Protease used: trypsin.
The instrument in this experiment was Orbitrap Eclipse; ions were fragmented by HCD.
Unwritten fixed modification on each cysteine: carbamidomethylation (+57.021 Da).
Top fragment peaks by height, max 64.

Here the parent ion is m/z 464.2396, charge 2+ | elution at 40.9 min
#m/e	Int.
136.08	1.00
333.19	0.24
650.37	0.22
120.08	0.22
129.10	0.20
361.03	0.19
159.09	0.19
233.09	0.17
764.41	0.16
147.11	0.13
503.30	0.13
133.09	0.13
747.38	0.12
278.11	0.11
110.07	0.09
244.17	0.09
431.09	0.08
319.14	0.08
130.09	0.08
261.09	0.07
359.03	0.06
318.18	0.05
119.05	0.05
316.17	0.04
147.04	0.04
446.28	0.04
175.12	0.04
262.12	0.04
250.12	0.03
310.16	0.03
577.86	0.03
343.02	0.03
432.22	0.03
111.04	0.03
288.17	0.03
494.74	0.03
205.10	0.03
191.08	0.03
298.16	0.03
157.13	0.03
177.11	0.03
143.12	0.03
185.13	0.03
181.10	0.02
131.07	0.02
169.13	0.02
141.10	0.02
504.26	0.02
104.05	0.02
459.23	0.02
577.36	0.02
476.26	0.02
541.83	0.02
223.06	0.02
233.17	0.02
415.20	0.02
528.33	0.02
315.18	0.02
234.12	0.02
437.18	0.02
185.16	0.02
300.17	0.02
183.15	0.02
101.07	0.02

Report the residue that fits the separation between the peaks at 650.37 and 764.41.
The residue mass of asparagine (N) is 114.04, which matches the gap of 114.04.

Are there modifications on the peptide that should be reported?
No modification to report.

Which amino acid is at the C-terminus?
Lysine, symbol K.

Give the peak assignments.
120.08 -> imm. F, 129.10 -> y1-H2O, 130.09 -> y1-NH3, 136.08 -> imm. Y, 147.11 -> y1, 159.09 -> imm. W, 205.10 -> int(FG), 234.12 -> int(NF-CO), 250.12 -> a2, 261.09 -> b2-NH3, 262.12 -> int(NF), 278.11 -> b2, 300.17 -> int(LW), 315.18 -> y2-H2O, 316.17 -> y2-NH3, 318.18 -> int(FGL), 319.14 -> int(NFG), 333.19 -> y2, 432.22 -> int(NFGL), 446.28 -> y3, 503.30 -> y4, 504.26 -> int(FGLW), 650.37 -> y5, 747.38 -> y6-NH3, 764.41 -> y6

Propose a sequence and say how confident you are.
YNFGLWK [near certain]